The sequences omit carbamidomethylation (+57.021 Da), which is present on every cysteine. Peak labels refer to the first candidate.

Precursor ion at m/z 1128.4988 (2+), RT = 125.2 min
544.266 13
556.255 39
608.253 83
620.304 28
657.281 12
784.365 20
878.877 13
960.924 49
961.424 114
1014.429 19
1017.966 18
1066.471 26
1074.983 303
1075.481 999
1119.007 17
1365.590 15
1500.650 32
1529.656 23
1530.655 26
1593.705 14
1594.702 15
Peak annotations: 608.253 (y(5)); 1500.650 (y(13)); 657.281 (b(6))
Proposed peptide: DGDQQLVGENQSTYIPM(ox)GCK
Estimated probability: 0.60
Observed mass: 2254.983 Da

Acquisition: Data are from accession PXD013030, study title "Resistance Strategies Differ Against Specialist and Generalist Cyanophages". Experimental condition: organism: Synechococcus; treatment: cyanophage infection. enzyme=trypsin. Peptides were fragmented with HCD and the spectra were recorded on Q Exactive.